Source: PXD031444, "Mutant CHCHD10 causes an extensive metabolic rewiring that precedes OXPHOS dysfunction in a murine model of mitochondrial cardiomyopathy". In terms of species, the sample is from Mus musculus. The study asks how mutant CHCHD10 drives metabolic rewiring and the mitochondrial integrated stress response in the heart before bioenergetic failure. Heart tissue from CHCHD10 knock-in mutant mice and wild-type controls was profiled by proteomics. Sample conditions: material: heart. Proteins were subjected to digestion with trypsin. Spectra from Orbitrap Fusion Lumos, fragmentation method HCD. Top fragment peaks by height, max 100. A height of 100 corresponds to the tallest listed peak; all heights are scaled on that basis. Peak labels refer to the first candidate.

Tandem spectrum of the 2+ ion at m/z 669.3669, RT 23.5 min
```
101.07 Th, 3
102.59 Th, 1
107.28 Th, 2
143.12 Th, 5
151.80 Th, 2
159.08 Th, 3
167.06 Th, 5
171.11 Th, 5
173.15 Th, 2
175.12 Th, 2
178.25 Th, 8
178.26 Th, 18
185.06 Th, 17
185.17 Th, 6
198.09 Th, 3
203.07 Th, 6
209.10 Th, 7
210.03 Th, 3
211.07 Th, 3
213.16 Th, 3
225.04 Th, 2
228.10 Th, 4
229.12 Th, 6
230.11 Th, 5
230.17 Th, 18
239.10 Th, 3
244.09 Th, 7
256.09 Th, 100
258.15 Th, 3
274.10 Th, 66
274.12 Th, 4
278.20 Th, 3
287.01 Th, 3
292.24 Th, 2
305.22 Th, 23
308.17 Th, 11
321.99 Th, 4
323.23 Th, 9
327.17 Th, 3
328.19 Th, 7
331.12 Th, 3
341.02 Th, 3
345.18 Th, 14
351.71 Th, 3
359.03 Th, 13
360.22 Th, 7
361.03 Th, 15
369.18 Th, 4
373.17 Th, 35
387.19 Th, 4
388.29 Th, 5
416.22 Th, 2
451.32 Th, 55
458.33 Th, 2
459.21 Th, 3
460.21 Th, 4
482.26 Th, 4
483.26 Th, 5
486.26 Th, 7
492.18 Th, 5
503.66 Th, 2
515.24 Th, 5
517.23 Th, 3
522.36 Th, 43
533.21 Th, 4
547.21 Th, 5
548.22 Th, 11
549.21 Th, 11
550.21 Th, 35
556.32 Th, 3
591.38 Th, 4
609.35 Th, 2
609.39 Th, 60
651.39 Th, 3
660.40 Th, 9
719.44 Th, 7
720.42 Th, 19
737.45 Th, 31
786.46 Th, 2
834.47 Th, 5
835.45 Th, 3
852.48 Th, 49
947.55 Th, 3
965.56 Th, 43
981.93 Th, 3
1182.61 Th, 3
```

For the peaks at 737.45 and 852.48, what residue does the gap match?
The interval measures 115.03 and matches aspartate (D), residue mass 115.03.

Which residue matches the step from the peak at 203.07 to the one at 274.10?
With a residue mass of 71.04, alanine (A) matches the gap of 71.03.

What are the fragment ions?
{"101.07": "imm Q", "143.12": "int AV-CO", "159.08": "int SA", "171.11": "int AV", "185.06": "b2-H2O", "185.17": "int VL-CO", "203.07": "b2", "213.16": "int VL", "229.12": "int LD", "244.09": "int DQ", "256.09": "b3-H2O", "258.15": "int SAV", "274.10": "b3", "305.22": "intact tag", "328.19": "int VLD", "331.12": "int DQS", "345.18": "a4", "373.17": "b4", "451.32": "y1", "486.26": "b5", "522.36": "y2", "591.38": "y3-H2O", "609.39": "y3", "719.44": "y4-H2O", "720.42": "y4-NH3", "737.45": "y4", "834.47": "y5-H2O", "835.45": "y5-NH3", "852.48": "y5", "947.55": "y6-H2O", "965.56": "y6"}

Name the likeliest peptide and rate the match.
DSAVLDQSAK(+304.21) - 99%

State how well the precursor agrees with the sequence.
The error is +2.5 ppm relative to the theoretical m/z of 669.3652.

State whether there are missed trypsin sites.
Count: 0.

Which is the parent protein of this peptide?
Rab11 family-interacting protein 5 (Rab11fip5, Q8R361), residues 579 to 588.

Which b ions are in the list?
b2, b3, b4 and b5.